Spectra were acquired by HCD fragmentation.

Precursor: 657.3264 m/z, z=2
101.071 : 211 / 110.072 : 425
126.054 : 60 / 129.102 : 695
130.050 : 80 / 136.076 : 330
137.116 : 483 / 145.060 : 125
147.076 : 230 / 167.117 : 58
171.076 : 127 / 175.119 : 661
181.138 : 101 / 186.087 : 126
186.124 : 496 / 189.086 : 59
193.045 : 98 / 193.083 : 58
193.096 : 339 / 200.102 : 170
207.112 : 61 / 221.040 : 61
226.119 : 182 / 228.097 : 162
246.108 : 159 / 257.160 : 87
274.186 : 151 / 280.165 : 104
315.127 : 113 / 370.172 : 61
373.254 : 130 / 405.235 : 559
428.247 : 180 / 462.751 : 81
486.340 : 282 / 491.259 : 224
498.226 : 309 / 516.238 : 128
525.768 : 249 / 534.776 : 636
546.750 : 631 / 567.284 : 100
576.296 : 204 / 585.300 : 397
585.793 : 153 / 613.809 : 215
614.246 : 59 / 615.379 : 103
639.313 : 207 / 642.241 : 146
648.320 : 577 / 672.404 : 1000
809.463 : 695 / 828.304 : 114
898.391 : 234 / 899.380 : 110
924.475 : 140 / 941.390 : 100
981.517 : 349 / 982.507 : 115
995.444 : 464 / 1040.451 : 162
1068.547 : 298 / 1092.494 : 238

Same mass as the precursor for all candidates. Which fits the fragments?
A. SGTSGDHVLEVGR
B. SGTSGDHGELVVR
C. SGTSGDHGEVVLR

Option B. The b and y ions that match come to 15 for A, 22 for B and 18 for C.

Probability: 99%
Assigned peaks: 110.072 = imm(H), 145.060 = b2+, 171.076 = int. TS-H2O, 175.119 = y1+, 189.086 = int. TS, 228.097 = b3-H2O+, 246.108 = b3+, 257.160 = y2-NH3+, 274.186 = y2+, 315.127 = b4-H2O+, 373.254 = y3+, 405.235 = y7++, 462.751 = y8++, 486.340 = y4+, 491.259 = y9++, 525.768 = y10-H2O++, 534.776 = y10++, 576.296 = y11-H2O++, 585.300 = y11++, 613.809 = y12++, 615.379 = y5+, 642.241 = b7+, 648.320 = precursor-H2O++, 672.404 = y6+, 809.463 = y7+, 828.304 = b9+, 924.475 = y8+, 941.390 = b10+, 981.517 = y9+, 1040.451 = b11+, 1068.547 = y10+